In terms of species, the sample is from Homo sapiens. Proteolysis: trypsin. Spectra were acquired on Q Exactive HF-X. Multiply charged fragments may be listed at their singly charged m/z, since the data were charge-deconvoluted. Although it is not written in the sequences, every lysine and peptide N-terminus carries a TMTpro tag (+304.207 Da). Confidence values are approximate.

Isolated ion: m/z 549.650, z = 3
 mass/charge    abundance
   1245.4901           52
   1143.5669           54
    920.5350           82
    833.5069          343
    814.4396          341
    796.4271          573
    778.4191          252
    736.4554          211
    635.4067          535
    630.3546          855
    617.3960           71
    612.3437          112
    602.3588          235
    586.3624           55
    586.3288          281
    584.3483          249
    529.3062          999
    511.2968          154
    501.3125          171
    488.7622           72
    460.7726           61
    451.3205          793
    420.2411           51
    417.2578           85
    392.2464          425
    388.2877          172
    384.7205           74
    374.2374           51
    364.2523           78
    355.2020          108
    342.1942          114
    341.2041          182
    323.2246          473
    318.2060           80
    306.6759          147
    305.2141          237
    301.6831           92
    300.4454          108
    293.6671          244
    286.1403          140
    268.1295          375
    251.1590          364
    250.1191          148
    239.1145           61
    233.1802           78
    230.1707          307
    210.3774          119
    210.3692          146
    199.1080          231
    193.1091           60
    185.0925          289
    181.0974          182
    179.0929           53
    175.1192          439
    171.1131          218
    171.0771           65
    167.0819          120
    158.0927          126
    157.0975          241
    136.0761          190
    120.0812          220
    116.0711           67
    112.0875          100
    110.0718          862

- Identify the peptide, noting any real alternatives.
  {"SHTPSPTSPK": "99%"}

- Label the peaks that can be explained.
  451.3205 = y1 | 635.4067 = y3 | 318.2060 = y3 2+ | 736.4554 = y4 | 833.5069 = y5 | 417.2578 = y5 2+ | 920.5350 = y6 | 460.7726 = y6 2+ | 392.2464 = b1 | 529.3062 = b2 | 630.3546 = b3 | 814.4396 = b5 | 617.3960 = y3-H2O | 511.2968 = b2-H2O | 612.3437 = b3-H2O | 306.6759 = b3-H2O 2+ | 355.2020 = b4-H2O 2+ | 796.4271 = b5-H2O | 364.2523 = a1 | 501.3125 = a2 | 602.3588 = a3 | 157.0975 = int(PS-CO) | 167.0819 = int(PS-H2O) | 171.1131 = int(TP-CO) | 181.0974 = int(TP-H2O) | 185.0925 = int(PS) | 199.1080 = int(TP) | 239.1145 = int(HT) | 268.1295 = int(TPS-H2O) | 286.1403 = int(TPS) | 110.0718 = immonium H | 305.2141 = whole tag